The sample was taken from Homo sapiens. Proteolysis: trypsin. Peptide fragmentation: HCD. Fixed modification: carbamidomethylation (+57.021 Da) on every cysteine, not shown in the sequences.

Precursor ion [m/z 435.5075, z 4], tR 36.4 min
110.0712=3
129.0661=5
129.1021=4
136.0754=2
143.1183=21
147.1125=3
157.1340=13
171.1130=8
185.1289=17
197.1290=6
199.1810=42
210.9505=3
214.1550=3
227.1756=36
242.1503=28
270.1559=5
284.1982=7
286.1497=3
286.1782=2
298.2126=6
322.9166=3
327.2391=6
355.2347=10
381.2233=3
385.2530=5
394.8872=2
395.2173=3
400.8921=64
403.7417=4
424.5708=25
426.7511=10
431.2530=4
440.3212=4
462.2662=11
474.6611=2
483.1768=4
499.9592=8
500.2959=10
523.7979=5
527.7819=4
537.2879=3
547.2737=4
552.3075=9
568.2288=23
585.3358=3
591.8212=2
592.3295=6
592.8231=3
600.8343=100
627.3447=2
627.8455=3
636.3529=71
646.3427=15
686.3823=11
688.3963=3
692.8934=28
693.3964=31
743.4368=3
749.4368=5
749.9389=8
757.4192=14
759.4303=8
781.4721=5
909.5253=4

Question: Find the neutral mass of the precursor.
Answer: M = (m/z − 1.00728) × 4 = 1738.001 Da.

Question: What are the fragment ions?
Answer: 147.1125 y1 +K; 781.4721 y7; 909.5253 y8 +Q; 523.7979 y9^2 +H; 552.3075 y10^2 +G; 600.8343 y11^2 +P; 400.8921 y11^3; 636.3529 y12^2 +A; 424.5708 y12^3; 692.8934 y13^2 +L; 462.2662 y13^3; 749.4368 y14^2 +L; 499.9592 y14^3; 129.0661 b2 +AG; 242.1503 b3 +L; 355.2347 b4 +L; 129.1021 y1-H2O; 627.8455 y12-NH3^2; 214.1550 a3; 327.2391 a4; 431.2530 p-NH3^4; 143.1183 int. GL-CO; 157.1340 int. LA-CO; 171.1130 int. GL; 185.1289 int. LA; 197.1290 int. PV; 199.1810 int. LL-CO; 227.1756 int. LL; 284.1982 int. GLL; 298.2126 int. LLA; 110.0712 H immonium; 500.2959 y14^3 iso1; 693.3964 y13^2 iso1

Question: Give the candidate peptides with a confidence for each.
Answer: {"AGLLLAPGHQGPQRPVK": "firm, 99%"}

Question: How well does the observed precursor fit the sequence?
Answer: The calculated value is m/z 435.5073, and the resulting error is +0.4 ppm.

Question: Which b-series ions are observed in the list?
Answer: b2, b3 and b4.